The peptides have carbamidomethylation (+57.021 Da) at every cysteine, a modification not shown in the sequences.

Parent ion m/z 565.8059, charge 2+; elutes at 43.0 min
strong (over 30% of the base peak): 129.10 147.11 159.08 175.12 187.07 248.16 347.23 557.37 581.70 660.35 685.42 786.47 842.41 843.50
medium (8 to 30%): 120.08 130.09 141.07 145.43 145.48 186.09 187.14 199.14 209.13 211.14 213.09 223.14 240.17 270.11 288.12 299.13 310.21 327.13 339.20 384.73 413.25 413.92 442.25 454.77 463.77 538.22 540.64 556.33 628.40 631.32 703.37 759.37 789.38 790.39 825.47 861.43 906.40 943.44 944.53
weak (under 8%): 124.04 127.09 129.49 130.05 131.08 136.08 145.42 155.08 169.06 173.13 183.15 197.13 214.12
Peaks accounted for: y1 (147.11), y6 (628.40), y8 (843.50), y9 (944.53), b2 (187.07), b3 (288.12), y1-H2O (129.10), y1-NH3 (130.09), y8-H2O (825.47), y8-H2O 2+ (413.25), y9-H2O 2+ (463.77), b2-H2O (169.06), b3-H2O (270.11), a2 (159.08)
Rank 1: EGTSQLASPLK
Reliability: fairly high, 90%
Modified residues: none
Elemental formula: C48H83N13O18
Calculated monoisotopic mass: 1129.5979 Da
Mass error: -0.6 ppm
Bond coverage: 4 of 10
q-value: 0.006
Precursor neutral mass: 1129.597 Da
Residues the ladder does not order: E1-G2, S4-Q5, L6-L10

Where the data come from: The sample was taken from Homo sapiens. Digestion was done with trypsin. The fragmentation method was HCD, and the measurements were made on Q Exactive HF.